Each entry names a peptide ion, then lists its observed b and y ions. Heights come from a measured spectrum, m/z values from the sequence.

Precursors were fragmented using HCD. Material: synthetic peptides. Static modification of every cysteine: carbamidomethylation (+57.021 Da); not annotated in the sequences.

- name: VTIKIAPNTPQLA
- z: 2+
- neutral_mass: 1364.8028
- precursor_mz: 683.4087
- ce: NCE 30
mz | INTENSITY | Annotation
---: | ---: | ---:
201.123 | 160 | b2
203.139 | 310 | y2
314.207 | 30 | b3
331.198 | 50 | y3
362.242 | 10 | b7^2
419.263 | 60 | b8^2
428.250 | 999 | y4
442.302 | 140 | b4
469.787 | 200 | b9^2
518.313 | 100 | b10^2
529.298 | 120 | y5
555.386 | 330 | b5
582.343 | 110 | b11^2
626.424 | 999 | b6
638.885 | 100 | b12^2
723.476 | 20 | b7
740.394 | 440 | y7
811.431 | 70 | y8
837.519 | 180 | b8
924.515 | 10 | y9
938.567 | 759 | b9
1035.620 | 20 | b10
1052.610 | 50 | y10
1163.678 | 220 | b11
1165.694 | 40 | y11
//

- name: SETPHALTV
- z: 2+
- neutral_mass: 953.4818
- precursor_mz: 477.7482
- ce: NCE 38
mz | INTENSITY | Annotation
---: | ---: | ---:
110.071 | 310 | immonium H
118.086 | 460 | y1
217.082 | 999 | b2
219.134 | 529 | y2
276.624 | 70 | b5^2
312.143 | 30 | b6^2
540.314 | 200 | y5
552.241 | 230 | b5
623.278 | 250 | b6
637.367 | 100 | y6
736.362 | 70 | b7
738.414 | 40 | y7
//

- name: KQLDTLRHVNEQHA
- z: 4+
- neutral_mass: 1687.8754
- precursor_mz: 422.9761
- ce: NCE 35
mz | INTENSITY | Annotation
---: | ---: | ---:
227.114 | 999 | y2
257.161 | 67 | b2
331.526 | 44 | b8^3
349.167 | 44 | y6^2
355.172 | 89 | y3
370.245 | 44 | b3
402.211 | 222 | y10^3
417.696 | 44 | y7^2
428.256 | 133 | b7^2
440.553 | 44 | y11^3
445.577 | 67 | b11^3
478.248 | 44 | y12^3
484.215 | 155 | y4
485.272 | 133 | b4
488.264 | 488 | b12^3
495.747 | 111 | y8^2
496.785 | 400 | b8^2
520.934 | 89 | y13^3
546.320 | 89 | b9^2
552.289 | 111 | y9^2
598.258 | 466 | y5
602.813 | 155 | y10^2
660.326 | 266 | y11^2
667.862 | 111 | b11^2
697.326 | 67 | y6
716.868 | 44 | y12^2
855.505 | 67 | b7
//

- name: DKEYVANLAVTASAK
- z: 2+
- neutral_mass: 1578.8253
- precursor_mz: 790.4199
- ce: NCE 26
mz | INTENSITY | Annotation
---: | ---: | ---:
147.113 | 160 | y1
218.150 | 90 | y2
244.129 | 310 | b2
305.182 | 160 | y3
373.172 | 420 | b3
376.219 | 90 | y4
477.267 | 220 | y5
536.235 | 270 | b4
576.335 | 110 | y6
635.304 | 340 | b5
647.372 | 260 | y7
706.341 | 140 | b6
732.906 | 150 | y14^2
760.456 | 170 | y8
874.499 | 330 | y9
933.468 | 90 | b8
945.536 | 999 | y10
1004.505 | 70 | b9
1044.605 | 519 | y11
1103.573 | 90 | b10
1207.668 | 579 | y12
1336.711 | 390 | y13
1433.727 | 40 | b14
//

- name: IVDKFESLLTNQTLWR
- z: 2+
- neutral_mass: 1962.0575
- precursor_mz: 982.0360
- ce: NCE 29
mz | INTENSITY | Annotation
---: | ---: | ---:
175.119 | 210 | y1
213.160 | 70 | b2
328.187 | 150 | b3
361.198 | 160 | y2
456.282 | 220 | b4
474.282 | 70 | y3
603.350 | 390 | b5
703.389 | 130 | y5
732.393 | 270 | b6
817.432 | 360 | y6
818.446 | 490 | y13^2
819.425 | 150 | b7
875.960 | 539 | y14^2
918.479 | 819 | y7
925.494 | 130 | y15^2
932.509 | 250 | b8
1031.563 | 839 | y8
1045.593 | 170 | b9
1144.647 | 390 | y9
1146.641 | 90 | b10
1231.679 | 869 | y10
1360.722 | 949 | y11
1507.790 | 999 | y12
1635.885 | 80 | y13
1750.912 | 230 | y14
//